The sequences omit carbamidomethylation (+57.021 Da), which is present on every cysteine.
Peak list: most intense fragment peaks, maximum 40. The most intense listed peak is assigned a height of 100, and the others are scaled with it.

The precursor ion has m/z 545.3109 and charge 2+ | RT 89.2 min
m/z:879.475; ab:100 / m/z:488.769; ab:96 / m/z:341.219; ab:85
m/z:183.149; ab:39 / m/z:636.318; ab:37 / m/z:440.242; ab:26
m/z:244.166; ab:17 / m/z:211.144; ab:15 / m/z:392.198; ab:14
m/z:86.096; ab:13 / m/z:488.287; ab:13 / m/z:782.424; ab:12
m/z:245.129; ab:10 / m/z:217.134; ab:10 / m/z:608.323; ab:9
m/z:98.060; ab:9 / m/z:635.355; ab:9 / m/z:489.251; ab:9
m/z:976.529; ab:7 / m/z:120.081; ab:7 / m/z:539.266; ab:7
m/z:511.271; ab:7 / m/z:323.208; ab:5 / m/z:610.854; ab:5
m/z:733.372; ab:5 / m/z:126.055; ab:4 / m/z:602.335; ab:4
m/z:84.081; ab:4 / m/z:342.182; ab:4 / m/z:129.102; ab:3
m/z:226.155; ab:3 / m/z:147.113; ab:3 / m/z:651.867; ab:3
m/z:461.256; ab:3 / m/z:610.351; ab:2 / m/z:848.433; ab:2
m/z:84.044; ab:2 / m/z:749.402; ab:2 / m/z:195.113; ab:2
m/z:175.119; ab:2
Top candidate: LPPFFFPPK (very high)
Elemental formula: C59H80N10O10
Calculated monoisotopic mass: 1088.6059 Da
Mass error: +1.2 ppm
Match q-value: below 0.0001
Observed mass: 1088.607 Da
Stretches of unproven order: none
Matched peaks: 84.081 Imm-K-NH3, 86.096 Imm-L/I, 120.081 Imm-F, 129.102 y1-H2O, 147.113 y1, 183.149 a2, 195.113 PP internal, 211.144 b2, 217.134 PF-CO internal, 226.155 y2-H2O, 244.166 y2, 245.129 PF internal, 323.208 y3-H2O, 341.219 y3, 342.182 PPF internal, 392.198 PFF internal, 440.242 y7++, 488.287 y4, 488.769 y8++, 489.251 PPFF internal, 539.266 PFFF internal, 602.335 b5, 635.355 y5, 636.318 PPFFF internal, 733.372 PPFFFP internal, 749.402 b6, 782.424 y6, 879.475 y7, 976.529 y8

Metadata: The biological material was derived from Lathyrus oleraceus. Proteolytic enzyme: trypsin. The experiment used Orbitrap Eclipse as its mass spectrometer.